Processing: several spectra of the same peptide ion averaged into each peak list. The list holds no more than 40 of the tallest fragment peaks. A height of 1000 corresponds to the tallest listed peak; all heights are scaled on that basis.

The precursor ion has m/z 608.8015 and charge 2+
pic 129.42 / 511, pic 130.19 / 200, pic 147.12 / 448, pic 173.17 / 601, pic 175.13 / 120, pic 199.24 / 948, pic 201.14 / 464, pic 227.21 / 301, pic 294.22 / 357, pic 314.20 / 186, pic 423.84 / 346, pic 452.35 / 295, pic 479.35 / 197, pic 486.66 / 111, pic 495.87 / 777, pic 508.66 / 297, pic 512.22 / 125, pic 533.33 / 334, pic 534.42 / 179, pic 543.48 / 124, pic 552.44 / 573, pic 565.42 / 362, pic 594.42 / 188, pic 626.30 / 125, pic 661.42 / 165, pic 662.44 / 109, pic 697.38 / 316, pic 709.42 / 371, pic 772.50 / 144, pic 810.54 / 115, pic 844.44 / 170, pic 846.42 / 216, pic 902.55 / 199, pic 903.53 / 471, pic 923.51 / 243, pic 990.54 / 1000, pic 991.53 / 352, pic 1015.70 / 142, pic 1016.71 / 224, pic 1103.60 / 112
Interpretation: ILSGHDDNAFK [99%]
PTMs: none
Formula: C53H81N15O18
Share of listed intensity explained: 60%
Bond coverage: 9 of 10
Residues the ladder does not order: N8-A9
Explained peaks: 147.12 y1, 199.24 a2, 227.21 b2, 294.22 y2, 314.20 b3, 423.84 y7²⁺, 452.35 y8²⁺, 479.35 y4, 495.87 y9²⁺, 543.48 y10-H2O²⁺, 552.44 y10²⁺, 594.42 y5, 709.42 y6, 846.42 y7, 903.53 y8, 923.51 b9, 990.54 y9, 991.53 y9 isotope, 1103.60 y10

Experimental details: This sample is of Zea mays origin. Spectra were acquired by HCD fragmentation. Fragment m/z values are accurate only to about 0.5.